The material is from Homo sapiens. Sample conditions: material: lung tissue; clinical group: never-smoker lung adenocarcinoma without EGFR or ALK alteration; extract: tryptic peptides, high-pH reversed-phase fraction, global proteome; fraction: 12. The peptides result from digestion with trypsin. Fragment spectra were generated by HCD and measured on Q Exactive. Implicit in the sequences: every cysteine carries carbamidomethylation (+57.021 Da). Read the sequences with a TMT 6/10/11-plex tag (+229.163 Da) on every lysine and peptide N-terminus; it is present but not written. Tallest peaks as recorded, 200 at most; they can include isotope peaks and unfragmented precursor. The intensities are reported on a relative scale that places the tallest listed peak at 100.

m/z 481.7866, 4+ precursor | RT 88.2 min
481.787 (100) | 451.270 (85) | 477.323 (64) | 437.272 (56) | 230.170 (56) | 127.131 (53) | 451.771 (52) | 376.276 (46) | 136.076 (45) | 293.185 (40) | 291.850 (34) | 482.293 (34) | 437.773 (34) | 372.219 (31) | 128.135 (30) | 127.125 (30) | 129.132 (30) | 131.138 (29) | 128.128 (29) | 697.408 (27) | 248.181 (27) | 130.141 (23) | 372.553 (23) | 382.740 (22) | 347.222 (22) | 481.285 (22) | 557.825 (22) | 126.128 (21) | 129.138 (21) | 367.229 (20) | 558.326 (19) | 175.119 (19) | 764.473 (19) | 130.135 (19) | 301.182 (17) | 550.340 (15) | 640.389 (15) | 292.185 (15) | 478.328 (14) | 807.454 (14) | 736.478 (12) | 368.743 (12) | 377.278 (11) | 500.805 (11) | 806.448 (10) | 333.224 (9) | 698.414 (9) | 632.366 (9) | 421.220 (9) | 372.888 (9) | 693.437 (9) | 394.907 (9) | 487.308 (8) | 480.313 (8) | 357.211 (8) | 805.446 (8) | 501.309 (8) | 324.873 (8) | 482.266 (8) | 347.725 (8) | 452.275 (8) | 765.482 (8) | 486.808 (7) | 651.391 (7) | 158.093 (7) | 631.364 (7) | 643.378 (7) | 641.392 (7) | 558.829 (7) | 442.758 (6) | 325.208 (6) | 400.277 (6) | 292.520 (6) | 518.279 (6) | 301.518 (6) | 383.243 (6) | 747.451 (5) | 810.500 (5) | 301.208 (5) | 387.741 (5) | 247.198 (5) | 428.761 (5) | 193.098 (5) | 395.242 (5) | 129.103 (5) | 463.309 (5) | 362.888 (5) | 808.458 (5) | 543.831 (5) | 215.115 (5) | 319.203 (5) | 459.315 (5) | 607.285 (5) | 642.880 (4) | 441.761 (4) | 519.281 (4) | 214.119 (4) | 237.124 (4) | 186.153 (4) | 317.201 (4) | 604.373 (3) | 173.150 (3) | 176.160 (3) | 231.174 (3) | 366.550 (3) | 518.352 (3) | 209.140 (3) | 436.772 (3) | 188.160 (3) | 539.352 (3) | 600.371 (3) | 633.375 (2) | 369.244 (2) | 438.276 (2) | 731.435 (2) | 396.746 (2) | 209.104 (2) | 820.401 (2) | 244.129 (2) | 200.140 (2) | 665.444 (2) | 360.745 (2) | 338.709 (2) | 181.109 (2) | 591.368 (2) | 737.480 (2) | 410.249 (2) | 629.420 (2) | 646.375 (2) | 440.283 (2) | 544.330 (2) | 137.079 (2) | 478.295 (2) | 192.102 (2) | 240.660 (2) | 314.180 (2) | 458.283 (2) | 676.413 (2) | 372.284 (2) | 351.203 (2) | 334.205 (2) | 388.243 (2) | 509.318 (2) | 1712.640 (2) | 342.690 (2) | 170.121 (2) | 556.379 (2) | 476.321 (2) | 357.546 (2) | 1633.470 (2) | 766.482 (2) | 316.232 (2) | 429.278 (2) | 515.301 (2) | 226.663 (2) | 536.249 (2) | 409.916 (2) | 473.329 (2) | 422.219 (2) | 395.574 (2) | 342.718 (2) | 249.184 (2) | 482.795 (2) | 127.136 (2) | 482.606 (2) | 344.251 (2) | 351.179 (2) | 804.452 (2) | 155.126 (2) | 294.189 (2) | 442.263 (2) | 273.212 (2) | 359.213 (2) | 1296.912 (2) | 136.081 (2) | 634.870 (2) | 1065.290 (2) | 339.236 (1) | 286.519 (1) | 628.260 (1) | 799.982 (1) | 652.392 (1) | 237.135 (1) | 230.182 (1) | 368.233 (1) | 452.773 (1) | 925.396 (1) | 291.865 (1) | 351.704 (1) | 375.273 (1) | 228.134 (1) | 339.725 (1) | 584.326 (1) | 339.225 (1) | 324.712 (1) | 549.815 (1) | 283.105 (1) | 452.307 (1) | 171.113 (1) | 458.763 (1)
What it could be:
1) RAVHAHVNLGYTK, 0.99
Mods: only the fixed ones
Molecular formula: C81[13C]8H144N24[15N]2O21
Mass error: -1.8 ppm
Matched intensity: 62%
Bonds covered: 10 of 12
Fragment ions: 126.128 -> reporter ion | 127.125 -> reporter ion | 127.131 -> reporter ion | 127.136 -> reporter ion | 128.128 -> reporter ion | 128.135 -> reporter ion | 129.132 -> reporter ion | 129.138 -> reporter ion | 130.135 -> reporter ion | 130.141 -> reporter ion | 131.138 -> reporter ion | 136.076 -> Imm-Y | 137.079 -> Imm-Y isotope | 171.113 -> int AV | 181.109 -> int HA-CO | 200.140 -> int NL-CO | 209.104 -> int HA | 209.140 -> int VH-CO | 214.119 -> int VN | 228.134 -> int NL | 230.170 -> whole tag | 231.174 -> whole tag isotope | 237.135 -> int VH | 301.182 -> b6^3+ | 301.518 -> b6^3+ isotope | 334.205 -> b7^3+ | 338.709 -> b4-NH3^2+ | 347.222 -> b4^2+ | 347.725 -> b4^2+ isotope | 351.179 -> int HVN | 372.219 -> b8^3+ | 372.553 -> b8^3+ isotope | 372.888 -> b8^3+ 2nd isotope | 376.276 -> y1 | 377.278 -> y1 isotope | 382.740 -> b5^2+ | 383.243 -> b5^2+ isotope | 396.746 -> y5-H2O^2+ | 409.916 -> b9^3+ | 410.249 -> b9^3+ isotope | 440.283 -> b2-NH3 | 442.758 -> b6-NH3^2+ | 451.270 -> b6^2+ | 451.771 -> b6^2+ isotope | 452.275 -> b6^2+ 2nd isotope | 452.773 -> b6^2+ 3rd isotope | 459.315 -> y2-H2O | 477.323 -> y2 | 478.328 -> y2 isotope | 481.787 -> precursor^4+ | 500.805 -> b7^2+ | 501.309 -> b7^2+ isotope | 539.352 -> b3-NH3 | 556.379 -> b3 | 557.825 -> b8^2+ | 558.326 -> b8^2+ isotope | 558.829 -> b8^2+ 2nd isotope | 640.389 -> y3 | 641.392 -> y3 isotope | 642.880 -> b10^2+ | 643.378 -> b10^2+ isotope | 665.444 -> a4 | 676.413 -> b4-NH3 | 693.437 -> b4 | 697.408 -> y4 | 698.414 -> y4 isotope | 736.478 -> a5 | 737.480 -> a5 isotope | 747.451 -> b5-NH3 | 764.473 -> b5 | 765.482 -> b5 isotope | 766.482 -> b5 2nd isotope | 810.500 -> y5